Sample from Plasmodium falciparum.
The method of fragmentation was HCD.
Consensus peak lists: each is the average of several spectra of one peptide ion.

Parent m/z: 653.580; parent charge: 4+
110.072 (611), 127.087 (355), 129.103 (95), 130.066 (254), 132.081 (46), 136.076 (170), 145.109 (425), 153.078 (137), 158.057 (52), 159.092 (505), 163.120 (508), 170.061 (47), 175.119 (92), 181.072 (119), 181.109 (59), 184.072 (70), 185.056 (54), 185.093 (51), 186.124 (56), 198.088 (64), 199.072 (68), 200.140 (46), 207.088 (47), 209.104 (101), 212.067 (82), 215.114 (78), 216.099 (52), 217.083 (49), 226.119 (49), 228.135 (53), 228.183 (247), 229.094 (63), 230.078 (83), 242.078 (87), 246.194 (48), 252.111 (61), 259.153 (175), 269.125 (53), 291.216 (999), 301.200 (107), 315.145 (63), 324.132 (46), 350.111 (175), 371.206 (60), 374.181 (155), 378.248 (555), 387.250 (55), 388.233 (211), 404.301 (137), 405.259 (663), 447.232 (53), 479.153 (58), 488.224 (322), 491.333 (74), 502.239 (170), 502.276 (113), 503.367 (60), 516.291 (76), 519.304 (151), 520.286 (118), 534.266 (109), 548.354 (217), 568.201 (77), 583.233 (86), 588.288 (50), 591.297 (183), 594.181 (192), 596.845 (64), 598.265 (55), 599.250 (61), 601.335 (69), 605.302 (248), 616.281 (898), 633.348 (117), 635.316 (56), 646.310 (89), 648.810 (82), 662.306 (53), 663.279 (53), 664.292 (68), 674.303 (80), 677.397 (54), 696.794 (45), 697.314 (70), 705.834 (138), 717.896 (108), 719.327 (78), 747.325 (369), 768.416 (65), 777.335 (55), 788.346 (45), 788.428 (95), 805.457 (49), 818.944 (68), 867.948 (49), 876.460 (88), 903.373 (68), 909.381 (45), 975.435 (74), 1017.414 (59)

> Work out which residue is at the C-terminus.
Residue: lysine (K).

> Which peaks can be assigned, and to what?
291.216 is y(1); 378.248 is y(2); 491.333 is y(3); 548.354 is y(4); 677.397 is y(5); 805.457 is y(6); 596.845 is y(8)++; 717.896 is y(10)++; 768.416 is y(11)++; 818.944 is y(12)++; 876.460 is y(13)++; 259.153 is b(1); 502.239 is b(3); 616.281 is b(4); 747.325 is b(5); 975.435 is b(7); 788.428 is y(6)-NH3; 867.948 is y(13)-NH3++; 599.250 is b(4)-NH3; 588.288 is a(4); 719.327 is a(5); 516.291 is int. QK[+144.1021]D; 145.109 is cleaved tag

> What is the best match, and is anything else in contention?
1. [+144.1021]-NENNMLDTTNQK[+144.1021]DQEGISK[+144.1021] [0.99]

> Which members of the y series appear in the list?
y1, y2, y3, y4, y5, y6, y8, y10, y11, y12 and y13.

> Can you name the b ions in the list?
b1, b3, b4, b5 and b7.

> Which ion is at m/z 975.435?
The peak at m/z 975.435 comes from b(7), that is, the first 7 residues (NENNMLD), charge 1+.